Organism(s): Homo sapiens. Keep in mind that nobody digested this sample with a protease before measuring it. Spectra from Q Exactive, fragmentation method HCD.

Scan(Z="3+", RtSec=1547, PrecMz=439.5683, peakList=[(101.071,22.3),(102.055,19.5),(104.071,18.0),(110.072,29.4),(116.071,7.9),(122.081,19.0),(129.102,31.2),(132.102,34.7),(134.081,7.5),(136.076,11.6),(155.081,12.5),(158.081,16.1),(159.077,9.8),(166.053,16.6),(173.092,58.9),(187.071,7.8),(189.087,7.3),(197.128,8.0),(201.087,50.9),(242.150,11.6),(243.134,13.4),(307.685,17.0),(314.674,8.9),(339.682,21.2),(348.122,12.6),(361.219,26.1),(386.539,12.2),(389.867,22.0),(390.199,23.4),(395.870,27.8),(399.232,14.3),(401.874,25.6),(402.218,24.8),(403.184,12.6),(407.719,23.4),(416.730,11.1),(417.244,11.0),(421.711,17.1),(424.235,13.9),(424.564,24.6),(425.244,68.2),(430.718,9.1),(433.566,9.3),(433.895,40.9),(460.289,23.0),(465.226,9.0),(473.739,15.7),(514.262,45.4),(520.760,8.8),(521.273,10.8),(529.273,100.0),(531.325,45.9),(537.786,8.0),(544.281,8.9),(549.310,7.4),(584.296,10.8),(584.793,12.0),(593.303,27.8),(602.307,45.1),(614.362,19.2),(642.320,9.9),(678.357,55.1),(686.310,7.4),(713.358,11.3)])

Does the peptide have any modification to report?
No modifications to list.

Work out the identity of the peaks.
immonium Q = 101.071; immonium E = 102.055; y(1) = 132.102; y(2)-H2O = 242.150; y(2)-NH3 = 243.134; y(5)-NH3(2+) = 307.685; b(3) = 399.232; y(7)(2+) = 402.218; b(7)(2+) = 421.711; p-H2O(3+) = 433.566; p-NH3(3+) = 433.895; b(8)(2+) = 465.226; b(4) = 514.262; b(9)-NH3(2+) = 520.760; b(9)(2+) = 529.273; b(10)-H2O(2+) = 584.296; b(10)-NH3(2+) = 584.793; b(10)(2+) = 593.303; y(5)-NH3 = 614.362; b(6) = 686.310

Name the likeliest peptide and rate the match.
RELDGDRSKQL (almost certain, 99%)
Likely co-fragmented peptide: AEM[Oxidation]AVSRV (2+, m/z 439.72): b(2) = 201.087; b(3) = 348.122; y(3) = 361.219; y(4) = 460.289; y(5) = 531.325; y(6) = 678.357